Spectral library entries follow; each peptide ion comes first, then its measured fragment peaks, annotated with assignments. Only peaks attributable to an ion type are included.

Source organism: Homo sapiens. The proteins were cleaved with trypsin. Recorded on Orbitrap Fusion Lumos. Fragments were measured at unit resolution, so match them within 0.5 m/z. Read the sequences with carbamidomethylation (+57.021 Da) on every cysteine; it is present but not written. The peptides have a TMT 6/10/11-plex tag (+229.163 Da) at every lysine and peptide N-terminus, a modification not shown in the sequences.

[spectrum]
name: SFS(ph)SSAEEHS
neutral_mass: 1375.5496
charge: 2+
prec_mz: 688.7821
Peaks
225.1 = 7 = y2-H2O
243.2 = 10 = y2
354.2 = 7 = y3-H2O
372.2 = 8 = y3
464.3 = 3 = b2
501.1 = 4 = y4
533.3 = 17 = b3-H3PO4
587.4 = 100 = b9-H3PO4++
679.7 = 92 = p-H2O++
707.3 = 8 = b5-H3PO4
728.3 = 2 = y7-H2O
746.3 = 12 = y7
778.4 = 7 = b6-H3PO4
858.4 = 4 = b6-H2O
1005.4 = 13 = b7
1036.5 = 53 = b8-H3PO4
1037.6 = 2 = b8-H3PO4 isotope
1134.5 = 20 = b8
Confidence: 0.85
Competing matches: S(ph)FSSSAEEHS, probability 0.05

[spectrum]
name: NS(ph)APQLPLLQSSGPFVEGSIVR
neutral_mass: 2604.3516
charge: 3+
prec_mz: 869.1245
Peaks
484.4 = 20 = b3-H3PO4
502.4 = 8 = y9++
531.4 = 18 = y5
582.2 = 12 = b3
622.5 = 34 = b9++
660.4 = 29 = y6
661.5 = 8 = y6 isotope
682.1 = 13 = y13++
721.1 = 13 = b11-H2O++
807.5 = 17 = b5
843.9 = 30 = y16++
919.5 = 3 = b7-H3PO4
920.6 = 100 = b6
921.6 = 26 = b6 isotope
924.7 = 8 = b16-H3PO4++
973.8 = 12 = b16++
1003.6 = 47 = y9
1060.5 = 46 = y10
1061.7 = 27 = y10 isotope
1130.6 = 15 = b8
1147.6 = 21 = y11
1148.7 = 14 = y11 isotope
1234.7 = 13 = y12
1235.7 = 7 = y12 isotope
1243.6 = 13 = b9
1244.6 = 7 = b9 isotope
1362.6 = 5 = y13
1363.7 = 4 = y13 isotope
Confidence: 0.99